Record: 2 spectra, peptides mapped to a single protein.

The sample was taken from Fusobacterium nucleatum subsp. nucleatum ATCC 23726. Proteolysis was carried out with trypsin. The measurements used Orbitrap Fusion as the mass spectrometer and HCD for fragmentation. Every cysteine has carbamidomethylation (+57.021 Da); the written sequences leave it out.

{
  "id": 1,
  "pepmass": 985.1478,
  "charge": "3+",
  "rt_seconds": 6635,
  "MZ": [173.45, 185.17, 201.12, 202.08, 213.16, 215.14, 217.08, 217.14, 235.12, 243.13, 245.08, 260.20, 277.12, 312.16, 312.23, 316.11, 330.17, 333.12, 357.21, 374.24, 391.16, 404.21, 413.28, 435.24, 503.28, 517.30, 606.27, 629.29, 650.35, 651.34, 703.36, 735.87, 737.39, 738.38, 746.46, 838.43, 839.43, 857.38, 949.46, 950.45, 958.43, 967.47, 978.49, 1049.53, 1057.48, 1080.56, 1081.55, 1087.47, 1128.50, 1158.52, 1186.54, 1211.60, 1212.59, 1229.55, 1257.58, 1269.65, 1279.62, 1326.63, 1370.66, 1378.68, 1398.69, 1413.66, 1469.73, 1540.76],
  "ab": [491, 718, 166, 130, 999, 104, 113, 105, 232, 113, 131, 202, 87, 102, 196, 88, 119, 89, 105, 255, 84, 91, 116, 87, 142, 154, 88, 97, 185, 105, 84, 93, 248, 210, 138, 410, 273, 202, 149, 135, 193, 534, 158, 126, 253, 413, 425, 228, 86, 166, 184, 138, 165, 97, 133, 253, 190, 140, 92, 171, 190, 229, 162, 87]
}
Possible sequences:
1. VLVTPHVGSYTDEAASN[Deamidated]MIETSFENLK, 0.95
Annotation: a2 185.17, internal VT 201.12, b2 213.16, internal IE-CO 215.14, internal TD 217.08, internal PH 235.12, internal IE 243.13, internal DE 245.08, y2 260.20, internal FE 277.12, b3 312.23, internal DEA 316.11, y3-NH3 357.21, y3 374.24, internal FEN 391.16, b4 413.28, internal VTPH 435.24, y4 503.28, y5 650.35, y6 737.39, b7 746.46, y7 838.43, y8-H2O 949.46, y8-NH3 950.45, y8 967.47, y9 1080.56, y10 1211.60, b12 1269.65, y11 1326.63, b13 1398.69, y12 1413.66, b14 1469.73, b15 1540.76

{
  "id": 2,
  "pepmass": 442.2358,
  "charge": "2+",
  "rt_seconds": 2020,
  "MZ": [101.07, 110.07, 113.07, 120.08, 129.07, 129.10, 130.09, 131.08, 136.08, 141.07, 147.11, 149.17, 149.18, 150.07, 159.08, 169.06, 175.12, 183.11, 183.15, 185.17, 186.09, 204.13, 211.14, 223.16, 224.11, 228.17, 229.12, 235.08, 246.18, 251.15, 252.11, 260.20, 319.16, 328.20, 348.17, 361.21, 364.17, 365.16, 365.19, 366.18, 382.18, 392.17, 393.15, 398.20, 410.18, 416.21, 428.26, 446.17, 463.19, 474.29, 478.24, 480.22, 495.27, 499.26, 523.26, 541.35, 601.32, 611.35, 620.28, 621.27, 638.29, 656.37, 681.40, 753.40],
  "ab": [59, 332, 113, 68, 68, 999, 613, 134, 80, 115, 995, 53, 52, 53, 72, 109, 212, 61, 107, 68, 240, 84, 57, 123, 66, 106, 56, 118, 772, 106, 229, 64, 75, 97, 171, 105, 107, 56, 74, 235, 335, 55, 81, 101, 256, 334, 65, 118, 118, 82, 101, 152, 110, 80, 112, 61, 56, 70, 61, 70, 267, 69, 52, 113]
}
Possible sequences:
1. GTNHIDVK, 0.99
Annotation: imm(H) 110.07, y1-H2O 129.10, y1-NH3 130.09, a2 131.08, b2-H2O 141.07, y1 147.11, b2 159.08, internal HI-CO 223.16, internal NH-CO 224.11, y2-H2O 228.17, internal ID 229.12, y2 246.18, internal HI 251.15, internal NH 252.11, y3 361.21, internal NHI 365.19, internal HID 366.18, a4 382.18, b4-H2O 392.17, b4-NH3 393.15, b4 410.18, y4 474.29, internal NHID 480.22, a5 495.27, b5 523.26, y5 611.35, b6-H2O 620.28, b6-NH3 621.27, b6 638.29

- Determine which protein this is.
  4-phosphoerythronate dehydrogenase (pdxB, D5RE86).

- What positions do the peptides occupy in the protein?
  GTNHIDVK (81-88), VLVTPHVGSYTDEAASNMIETSFENLK (298-324).

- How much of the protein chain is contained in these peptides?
  35 of 338 residues (10%).